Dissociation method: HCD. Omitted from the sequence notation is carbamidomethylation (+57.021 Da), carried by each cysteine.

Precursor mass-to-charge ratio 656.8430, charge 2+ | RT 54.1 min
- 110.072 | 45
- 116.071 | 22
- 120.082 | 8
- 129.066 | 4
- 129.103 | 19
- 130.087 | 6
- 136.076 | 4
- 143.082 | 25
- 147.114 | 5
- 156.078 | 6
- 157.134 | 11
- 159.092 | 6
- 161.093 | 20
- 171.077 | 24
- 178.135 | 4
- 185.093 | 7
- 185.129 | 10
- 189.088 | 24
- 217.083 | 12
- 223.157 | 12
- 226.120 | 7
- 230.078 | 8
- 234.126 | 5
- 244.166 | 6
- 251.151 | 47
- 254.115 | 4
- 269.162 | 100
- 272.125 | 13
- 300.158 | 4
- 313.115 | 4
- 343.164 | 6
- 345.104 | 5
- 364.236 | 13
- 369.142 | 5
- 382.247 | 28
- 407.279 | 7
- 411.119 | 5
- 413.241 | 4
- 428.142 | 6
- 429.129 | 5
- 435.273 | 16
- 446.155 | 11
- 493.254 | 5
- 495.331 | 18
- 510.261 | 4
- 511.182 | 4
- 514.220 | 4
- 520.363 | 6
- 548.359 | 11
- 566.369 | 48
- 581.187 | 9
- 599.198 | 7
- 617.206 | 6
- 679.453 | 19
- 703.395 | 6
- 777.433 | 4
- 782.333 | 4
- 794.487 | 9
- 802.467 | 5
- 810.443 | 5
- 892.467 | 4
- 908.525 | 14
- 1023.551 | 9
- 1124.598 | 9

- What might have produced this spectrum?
  STTDNDIALLHL (99%)

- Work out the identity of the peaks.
  110.072 H immonium
157.134 internal IA-CO
161.093 a2
171.077 b2-H2O
185.129 internal IA
189.088 b2
217.083 internal TD
230.078 internal DN
251.151 y2-H2O
269.162 y2
272.125 b3-H2O
300.158 internal DIA
343.164 internal NDI
345.104 internal DND
364.236 y3-H2O
382.247 y3
413.241 internal DIAL
435.273 internal ALLH
446.155 internal TDND
495.331 y4
566.369 y5
617.206 b6-NH3
679.453 y6
794.487 y7
908.525 y8
1023.551 y9
1124.598 y10

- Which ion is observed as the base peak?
  The signal at m/z 269.162 is annotated y2: the last 2 residues (HL), charge 1+.

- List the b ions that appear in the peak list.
  b2.

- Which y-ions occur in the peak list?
  y2, y3, y4, y5, y6, y7, y8, y9 and y10.